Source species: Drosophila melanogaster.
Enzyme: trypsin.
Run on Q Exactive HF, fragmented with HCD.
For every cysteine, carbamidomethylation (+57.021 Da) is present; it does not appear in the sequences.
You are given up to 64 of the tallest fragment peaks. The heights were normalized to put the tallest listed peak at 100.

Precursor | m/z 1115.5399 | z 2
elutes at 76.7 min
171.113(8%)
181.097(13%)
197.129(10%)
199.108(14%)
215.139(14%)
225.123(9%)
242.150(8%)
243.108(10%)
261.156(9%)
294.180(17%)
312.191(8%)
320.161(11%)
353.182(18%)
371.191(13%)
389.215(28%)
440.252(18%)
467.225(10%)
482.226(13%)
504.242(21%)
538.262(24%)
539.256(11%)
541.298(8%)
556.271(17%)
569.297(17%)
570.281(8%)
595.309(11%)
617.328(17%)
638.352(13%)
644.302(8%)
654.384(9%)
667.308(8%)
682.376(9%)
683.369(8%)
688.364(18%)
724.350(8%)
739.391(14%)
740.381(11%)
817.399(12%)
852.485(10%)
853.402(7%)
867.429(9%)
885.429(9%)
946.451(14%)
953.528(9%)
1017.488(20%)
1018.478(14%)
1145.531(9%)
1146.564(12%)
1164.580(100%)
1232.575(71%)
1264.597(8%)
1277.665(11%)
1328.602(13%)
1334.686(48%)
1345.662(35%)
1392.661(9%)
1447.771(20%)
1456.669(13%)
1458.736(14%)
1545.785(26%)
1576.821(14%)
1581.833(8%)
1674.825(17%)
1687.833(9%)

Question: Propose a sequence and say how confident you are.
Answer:
1) EIQNAESLISQAEEALDGANK (strong, 90%)

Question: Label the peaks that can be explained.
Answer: 1232.575 = y12 | 1345.662 = y13 | 389.215 = y4 | 1545.785 = y15 | 538.262 = b5-H2O | 504.242 = y5 | 1017.488 = y10 | 353.182 = b3-H2O | 688.364 = y7 | 556.271 = b5 | 1674.825 = y16 | 617.328 = y6 | 215.139 = a2 | 946.451 = y9 | 1458.736 = y14 | 371.191 = b3 | 817.399 = y8 | 539.256 = b5-NH3 | 467.225 = b4-H2O | 243.108 = internal-QN | 225.123 = b2-H2O | 1145.531 = y11 | 867.429 = b8-H2O | 261.156 = y2 | 885.429 = b8 | 242.150 = internal-IQ | 667.308 = b6-H2O

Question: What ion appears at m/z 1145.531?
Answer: You are looking at y11 at m/z 1145.531, which corresponds to the last 11 residues (QAEEALDGANK), charge 1+.